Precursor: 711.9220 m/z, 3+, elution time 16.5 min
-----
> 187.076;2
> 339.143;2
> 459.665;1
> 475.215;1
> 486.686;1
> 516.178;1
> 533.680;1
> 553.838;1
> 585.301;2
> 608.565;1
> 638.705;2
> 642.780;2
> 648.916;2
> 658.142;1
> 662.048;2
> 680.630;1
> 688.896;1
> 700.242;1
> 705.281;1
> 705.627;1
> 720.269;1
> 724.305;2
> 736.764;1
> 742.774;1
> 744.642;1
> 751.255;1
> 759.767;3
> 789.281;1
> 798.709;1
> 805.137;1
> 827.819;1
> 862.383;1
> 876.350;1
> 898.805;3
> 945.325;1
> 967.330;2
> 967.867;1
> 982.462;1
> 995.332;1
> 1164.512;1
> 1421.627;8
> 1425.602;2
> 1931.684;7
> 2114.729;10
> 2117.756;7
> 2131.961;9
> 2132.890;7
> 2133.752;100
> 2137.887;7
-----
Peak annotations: b(3) (339.143); y(5)^2+ (459.665); b(8)^2+ (486.686); y(4) (789.281); p (2133.752)
Interpretation: SNHYDPEEDEEY(ph)Y(ph)RK
Certainty: 85%
Other possibilities: something else 15%
Modifications: phosphorylation on Y12 and phosphorylation on Y13
Theoretical neutral mass: 2132.7402 Da
Precursor error: +1.9 ppm
Explained intensity: 49%
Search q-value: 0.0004
From protein: Tight junction protein 1 (TJP1, Q07157)
Residues: 1343-1357
Precursor neutral mass: 2132.744 Da

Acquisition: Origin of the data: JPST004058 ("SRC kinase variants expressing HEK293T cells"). Sampled organism(s): Homo sapiens. Sample details: strain: HEK293T; material: cell lysate; extract: TiO2 phosphopeptide enrichment. Digestion was done with trypsin.